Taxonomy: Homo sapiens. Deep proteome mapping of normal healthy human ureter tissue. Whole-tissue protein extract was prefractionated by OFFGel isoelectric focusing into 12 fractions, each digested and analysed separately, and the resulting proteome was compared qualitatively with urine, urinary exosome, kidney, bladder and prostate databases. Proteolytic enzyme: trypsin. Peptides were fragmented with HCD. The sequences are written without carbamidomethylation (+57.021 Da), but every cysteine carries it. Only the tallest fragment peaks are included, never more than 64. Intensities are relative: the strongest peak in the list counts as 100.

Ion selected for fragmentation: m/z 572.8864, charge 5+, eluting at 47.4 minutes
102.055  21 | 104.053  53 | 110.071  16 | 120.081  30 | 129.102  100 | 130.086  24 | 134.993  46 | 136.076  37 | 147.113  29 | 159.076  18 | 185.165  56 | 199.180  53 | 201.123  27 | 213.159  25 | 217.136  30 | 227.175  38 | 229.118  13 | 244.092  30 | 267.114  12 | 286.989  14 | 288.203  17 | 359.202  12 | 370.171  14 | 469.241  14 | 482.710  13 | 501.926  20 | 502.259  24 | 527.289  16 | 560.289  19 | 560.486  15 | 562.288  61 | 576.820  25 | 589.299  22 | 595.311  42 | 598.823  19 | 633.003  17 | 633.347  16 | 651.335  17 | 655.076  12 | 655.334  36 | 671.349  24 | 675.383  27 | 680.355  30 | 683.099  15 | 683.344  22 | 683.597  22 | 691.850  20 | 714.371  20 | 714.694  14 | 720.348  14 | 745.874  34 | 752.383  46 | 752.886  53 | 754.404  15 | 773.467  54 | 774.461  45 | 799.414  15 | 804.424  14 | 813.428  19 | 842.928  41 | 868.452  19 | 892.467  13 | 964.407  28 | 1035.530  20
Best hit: M[Oxidation]LKAEMEDLVSSKDDVGKNVHELEK
Est. probability: 80%
Also possible: MLKAEM[Oxidation]EDLVSSKDDVGKNVHELEK - 15%
These differ only in where the modification sits.
Measured neutral mass: 2859.396 Da
Peak labels, assuming the first: immonium E 102.055; immonium M 104.053; immonium H 110.071; y1-18 129.102; y1-17 130.086; y1 147.113; b8^2 482.710; y9^2 527.289; y15^3 562.288; y10^2 576.820; b5 589.299; y16^3 595.311; y17^3 633.003; y5 655.334; y18^3 671.349; y12-17^2 683.344; y12^2 691.850; y19^3 714.371; b6 720.348; y6 754.404; y14^2 799.414; y15^2 842.928; y7 868.452; y16^2 892.467; b8 964.407